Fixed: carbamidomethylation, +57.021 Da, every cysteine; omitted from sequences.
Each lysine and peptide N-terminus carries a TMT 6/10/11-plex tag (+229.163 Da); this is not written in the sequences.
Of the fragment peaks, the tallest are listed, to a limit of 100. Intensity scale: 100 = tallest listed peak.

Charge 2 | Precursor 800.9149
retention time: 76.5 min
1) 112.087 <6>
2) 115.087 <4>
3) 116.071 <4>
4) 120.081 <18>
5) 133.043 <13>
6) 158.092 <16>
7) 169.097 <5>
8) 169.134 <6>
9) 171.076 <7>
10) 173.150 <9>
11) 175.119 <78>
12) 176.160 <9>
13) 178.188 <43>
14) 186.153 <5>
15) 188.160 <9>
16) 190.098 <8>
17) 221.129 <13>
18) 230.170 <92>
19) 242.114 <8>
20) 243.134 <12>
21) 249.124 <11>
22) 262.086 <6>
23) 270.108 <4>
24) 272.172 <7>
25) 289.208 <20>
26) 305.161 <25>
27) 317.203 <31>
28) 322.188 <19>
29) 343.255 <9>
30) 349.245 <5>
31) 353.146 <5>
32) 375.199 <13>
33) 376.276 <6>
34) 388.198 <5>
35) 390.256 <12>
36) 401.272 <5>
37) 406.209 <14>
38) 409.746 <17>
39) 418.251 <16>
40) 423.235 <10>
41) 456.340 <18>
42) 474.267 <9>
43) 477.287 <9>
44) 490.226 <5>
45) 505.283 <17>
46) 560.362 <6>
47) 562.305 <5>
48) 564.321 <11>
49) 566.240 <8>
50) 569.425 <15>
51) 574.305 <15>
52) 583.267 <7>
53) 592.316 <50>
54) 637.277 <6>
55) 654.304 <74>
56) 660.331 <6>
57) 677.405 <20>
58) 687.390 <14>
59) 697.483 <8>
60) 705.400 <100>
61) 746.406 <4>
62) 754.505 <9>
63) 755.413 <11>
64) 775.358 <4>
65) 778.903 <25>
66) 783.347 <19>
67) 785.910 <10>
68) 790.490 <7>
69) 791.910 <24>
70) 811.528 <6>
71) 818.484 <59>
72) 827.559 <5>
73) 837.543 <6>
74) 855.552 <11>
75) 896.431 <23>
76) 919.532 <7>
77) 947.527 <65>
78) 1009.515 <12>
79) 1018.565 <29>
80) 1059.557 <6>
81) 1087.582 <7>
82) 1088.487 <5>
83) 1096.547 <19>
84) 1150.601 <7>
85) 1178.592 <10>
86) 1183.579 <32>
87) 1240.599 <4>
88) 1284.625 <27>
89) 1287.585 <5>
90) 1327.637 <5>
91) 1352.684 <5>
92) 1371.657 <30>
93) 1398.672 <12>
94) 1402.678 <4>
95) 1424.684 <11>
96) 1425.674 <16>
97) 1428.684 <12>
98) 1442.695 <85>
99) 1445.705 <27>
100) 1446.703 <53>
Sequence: TSSSRSSSRSSSR
Estimated probability: 0.90
Modified residues: only the fixed ones; Precursor mass error: +1.6 ppm; Backbone bonds with an ion: 5 of 12; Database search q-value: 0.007; Source protein: CLK4-associating serine/arginine rich protein (CLASRP, Q8N2M8); Residues: 389-401
Peak annotations:
m/z 112.087: R-17 immonium
m/z 158.092: y_1-17
m/z 175.119: y_1
m/z 230.170: whole tag
m/z 390.256: a_2
m/z 418.251: b_2
m/z 477.287: a_3
m/z 505.283: b_3
m/z 564.321: a_4
m/z 574.305: b_4-18
m/z 592.316: b_4
m/z 791.910: parent-18^2
m/z 1009.515: b_8
m/z 1096.547: y_10
m/z 1183.579: y_11

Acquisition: The sample under study is from Homo sapiens. Micro-dissected arteriolar rings lysed in urea/thiourea/CHAPS buffer, FASP tryptic digestion, TMT 10-plex labelling, pooled, high-pH reverse-phase offline fractionation, low-pH nano-LC-MS/MS with data-dependent top-15 HCD on Orbitrap. Proteolysis: trypsin. Mass spectrometer: Q Exactive. Fragmentation method: HCD.